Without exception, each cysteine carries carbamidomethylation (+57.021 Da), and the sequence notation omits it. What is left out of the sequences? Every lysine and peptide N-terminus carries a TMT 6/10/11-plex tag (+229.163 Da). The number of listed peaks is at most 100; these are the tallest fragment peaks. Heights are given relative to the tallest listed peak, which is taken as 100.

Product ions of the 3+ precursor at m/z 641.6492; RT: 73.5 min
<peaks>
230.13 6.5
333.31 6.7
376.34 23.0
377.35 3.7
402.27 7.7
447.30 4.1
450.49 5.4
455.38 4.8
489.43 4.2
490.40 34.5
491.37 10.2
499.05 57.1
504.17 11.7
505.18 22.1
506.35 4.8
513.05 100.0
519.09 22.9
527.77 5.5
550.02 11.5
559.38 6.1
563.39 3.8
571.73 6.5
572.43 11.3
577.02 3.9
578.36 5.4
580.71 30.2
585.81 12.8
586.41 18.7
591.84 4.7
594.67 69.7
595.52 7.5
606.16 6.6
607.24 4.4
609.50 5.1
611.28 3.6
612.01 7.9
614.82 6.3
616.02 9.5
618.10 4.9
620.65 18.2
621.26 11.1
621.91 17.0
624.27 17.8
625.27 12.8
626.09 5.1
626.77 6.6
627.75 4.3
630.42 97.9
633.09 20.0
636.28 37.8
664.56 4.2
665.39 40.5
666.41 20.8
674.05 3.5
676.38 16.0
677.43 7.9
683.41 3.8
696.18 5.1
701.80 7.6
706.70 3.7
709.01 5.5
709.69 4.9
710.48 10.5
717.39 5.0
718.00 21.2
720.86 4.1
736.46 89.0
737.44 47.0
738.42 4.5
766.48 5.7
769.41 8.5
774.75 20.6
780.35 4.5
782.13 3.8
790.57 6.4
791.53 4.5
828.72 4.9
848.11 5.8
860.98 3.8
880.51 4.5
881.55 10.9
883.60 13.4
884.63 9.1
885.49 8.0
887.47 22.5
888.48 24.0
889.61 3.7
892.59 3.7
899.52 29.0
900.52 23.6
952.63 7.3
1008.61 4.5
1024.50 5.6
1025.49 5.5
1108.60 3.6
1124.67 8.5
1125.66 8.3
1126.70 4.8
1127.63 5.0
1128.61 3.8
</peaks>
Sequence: MEWPNHYACEK
Confidence: confident
PTMs: only the fixed ones; Calculated monoisotopic mass: 1921.9221 Da; Mass error: +1.9 ppm; Matched intensity: 42%; Source protein: Flap endonuclease GEN homolog 1 (GEN1, Q17RS7); Location: 364-374; Organism: Homo sapiens; Precursor neutral mass: 1921.926 Da
Explained peaks: 376.34 y1+; 377.35 y1+ isotope; 490.40 b2+; 491.37 b2+ isotope; 513.05 b6++; 519.09 y6++; 594.67 b7++; 624.27 y8++; 665.39 y3+; 666.41 y3+ isotope; 676.38 b3+; 677.43 b3+ isotope; 717.39 y9++; 736.46 y4+; 737.44 y4+ isotope; 774.75 b10++; 887.47 b5+; 899.52 y5+; 1024.50 b6+

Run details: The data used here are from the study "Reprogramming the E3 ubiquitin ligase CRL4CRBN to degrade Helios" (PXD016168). The sample under study is from Homo sapiens. Experimental condition: run type: fraction series; strain: Jurkat; material: cells; health: T-cell acute lymphoblastic leukemia cell line; time: 4 hours; tmt channels: vehicle (DMSO) x3, ALV1 1 µM, ALV2 1 µM; fraction: 12. Enzyme used for proteolysis: trypsin. Note that the data were acquired on Orbitrap Fusion Lumos with CID fragmentation. The fragment scans are low resolution (about ±0.5 m/z).